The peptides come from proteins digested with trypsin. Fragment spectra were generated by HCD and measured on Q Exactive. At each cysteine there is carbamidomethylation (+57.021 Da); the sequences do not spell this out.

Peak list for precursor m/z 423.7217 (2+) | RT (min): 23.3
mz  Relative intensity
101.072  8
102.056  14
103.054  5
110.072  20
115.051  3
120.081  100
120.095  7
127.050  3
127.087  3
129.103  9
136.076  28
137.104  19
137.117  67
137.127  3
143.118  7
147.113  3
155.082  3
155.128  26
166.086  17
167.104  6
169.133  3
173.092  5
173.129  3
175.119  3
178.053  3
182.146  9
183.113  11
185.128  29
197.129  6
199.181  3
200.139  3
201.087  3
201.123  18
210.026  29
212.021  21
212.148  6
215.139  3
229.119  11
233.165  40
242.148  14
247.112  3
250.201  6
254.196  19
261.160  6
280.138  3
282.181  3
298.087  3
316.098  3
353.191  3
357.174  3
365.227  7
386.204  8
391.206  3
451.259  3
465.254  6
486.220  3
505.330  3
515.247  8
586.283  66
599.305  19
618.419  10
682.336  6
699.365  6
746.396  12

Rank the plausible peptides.
FIAENSR[+10.0083]
Confidence: very strong, 99%

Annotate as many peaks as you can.
102.056 -> imm E, 120.081 -> imm F, 185.128 -> y1, 233.165 -> a2, 261.160 -> b2, 386.204 -> y3, 515.247 -> y4, 586.283 -> y5, 682.336 -> y6-NH3, 699.365 -> y6

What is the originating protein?
Queuosine 5'-phosphate N-glycosylase/hydrolase (QNG1, Q5T6V5, Homo sapiens), residues 13 to 19.

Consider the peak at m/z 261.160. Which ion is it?
Assignment for m/z 261.160: b2, i.e. the first 2 residues (FI), charge 1+.